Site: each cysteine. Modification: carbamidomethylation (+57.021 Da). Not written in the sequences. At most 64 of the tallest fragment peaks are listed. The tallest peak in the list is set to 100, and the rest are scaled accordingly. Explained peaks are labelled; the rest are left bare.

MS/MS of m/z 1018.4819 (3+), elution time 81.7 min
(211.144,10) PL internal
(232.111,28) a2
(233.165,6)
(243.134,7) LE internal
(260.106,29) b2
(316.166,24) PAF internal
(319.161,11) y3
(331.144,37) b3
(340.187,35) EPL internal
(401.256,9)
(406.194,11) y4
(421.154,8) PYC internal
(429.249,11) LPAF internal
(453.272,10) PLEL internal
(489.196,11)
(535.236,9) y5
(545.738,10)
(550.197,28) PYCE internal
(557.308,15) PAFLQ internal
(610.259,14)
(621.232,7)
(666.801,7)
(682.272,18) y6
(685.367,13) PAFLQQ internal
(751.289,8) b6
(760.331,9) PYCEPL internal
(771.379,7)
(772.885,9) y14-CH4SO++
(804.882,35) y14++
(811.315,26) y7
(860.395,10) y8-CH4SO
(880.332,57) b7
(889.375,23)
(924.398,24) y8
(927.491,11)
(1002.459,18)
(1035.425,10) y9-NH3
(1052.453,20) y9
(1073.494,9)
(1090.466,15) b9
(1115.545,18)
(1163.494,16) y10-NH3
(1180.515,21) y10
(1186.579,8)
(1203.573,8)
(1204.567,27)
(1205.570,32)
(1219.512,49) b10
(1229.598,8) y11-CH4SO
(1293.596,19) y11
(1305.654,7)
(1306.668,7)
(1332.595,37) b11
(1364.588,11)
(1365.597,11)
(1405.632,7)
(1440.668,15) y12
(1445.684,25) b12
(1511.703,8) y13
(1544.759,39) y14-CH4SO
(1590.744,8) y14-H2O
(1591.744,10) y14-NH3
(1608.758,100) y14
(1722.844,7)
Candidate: CVAPYCEPLELLPAFLQQLEM(ox)ESN(deam)GK (95%)
Mods: oxidation on M21 and deamidation on N24; Calculated monoisotopic mass: 3052.4232 Da; Cleavages seen: 19 of 25; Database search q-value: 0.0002; Source protein: Glucose-6-phosphate isomerase (pgi, A0A367PP89); Location: 336-361; Taxon: Cupriavidus necator

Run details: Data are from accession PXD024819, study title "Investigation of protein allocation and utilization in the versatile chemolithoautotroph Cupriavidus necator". Taxonomy: Cupriavidus necator H16. Conditions of this sample: strain: H16 (DSM 428); genome: GCA_000009285.2; material: whole cells; setting: chemostat steady state; medium: minimal medium, ammonium limitation (fructose carbon source); dilution rate: 0.25 per hour. Peptides were generated by digestion with trypsin. Precursors were fragmented using HCD; instrument: Q Exactive HF.